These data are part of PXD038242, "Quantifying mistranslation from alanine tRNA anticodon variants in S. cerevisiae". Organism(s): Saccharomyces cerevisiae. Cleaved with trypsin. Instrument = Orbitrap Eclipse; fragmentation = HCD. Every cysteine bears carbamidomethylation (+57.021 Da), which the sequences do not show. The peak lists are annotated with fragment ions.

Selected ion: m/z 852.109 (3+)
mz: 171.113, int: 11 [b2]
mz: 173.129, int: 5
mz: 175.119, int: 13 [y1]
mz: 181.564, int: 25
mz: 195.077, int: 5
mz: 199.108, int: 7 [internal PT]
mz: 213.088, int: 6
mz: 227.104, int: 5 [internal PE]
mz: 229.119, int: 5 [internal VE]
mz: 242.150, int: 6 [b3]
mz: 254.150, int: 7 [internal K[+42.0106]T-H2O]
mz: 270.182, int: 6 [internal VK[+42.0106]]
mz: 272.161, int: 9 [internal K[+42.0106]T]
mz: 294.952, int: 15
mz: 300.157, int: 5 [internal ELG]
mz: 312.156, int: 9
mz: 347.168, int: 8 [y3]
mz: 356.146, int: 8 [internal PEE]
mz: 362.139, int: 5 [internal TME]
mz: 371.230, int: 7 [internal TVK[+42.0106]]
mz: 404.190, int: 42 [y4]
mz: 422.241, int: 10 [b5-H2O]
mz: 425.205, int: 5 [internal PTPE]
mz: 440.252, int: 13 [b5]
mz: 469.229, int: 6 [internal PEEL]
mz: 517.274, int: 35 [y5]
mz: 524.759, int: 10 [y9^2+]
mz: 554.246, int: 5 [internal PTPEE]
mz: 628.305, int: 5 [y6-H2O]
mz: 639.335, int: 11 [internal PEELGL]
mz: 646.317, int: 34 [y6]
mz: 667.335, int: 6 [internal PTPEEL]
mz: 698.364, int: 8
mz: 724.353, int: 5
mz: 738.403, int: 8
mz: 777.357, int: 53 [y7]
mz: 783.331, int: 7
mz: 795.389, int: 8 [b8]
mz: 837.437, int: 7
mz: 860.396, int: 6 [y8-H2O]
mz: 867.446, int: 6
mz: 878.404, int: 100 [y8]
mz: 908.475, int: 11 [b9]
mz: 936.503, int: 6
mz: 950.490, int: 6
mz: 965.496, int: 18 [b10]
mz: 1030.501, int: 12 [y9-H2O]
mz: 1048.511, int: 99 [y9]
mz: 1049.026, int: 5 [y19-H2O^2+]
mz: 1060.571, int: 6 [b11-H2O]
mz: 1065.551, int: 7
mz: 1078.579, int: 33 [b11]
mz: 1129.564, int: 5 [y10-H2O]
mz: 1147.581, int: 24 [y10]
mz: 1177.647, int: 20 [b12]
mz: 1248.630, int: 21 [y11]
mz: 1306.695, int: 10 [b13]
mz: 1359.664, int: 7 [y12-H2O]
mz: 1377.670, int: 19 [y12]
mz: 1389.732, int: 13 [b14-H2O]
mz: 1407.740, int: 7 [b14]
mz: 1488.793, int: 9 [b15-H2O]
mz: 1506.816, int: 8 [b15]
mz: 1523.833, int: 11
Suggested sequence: LGAPTPEELGLVETVK[+42.0106]TMEIGGDR
Estimated probability: 0.99
Not ruled out: none
Modifications: acetylation on K16 | Calculated mass: 2553.2996 Da | Intensity explained: 85% | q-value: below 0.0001 | Neutral mass: 2553.305 Da | Residues whose order the peaks leave open: L1-G2, P4-T5, P6-E8, G22-D23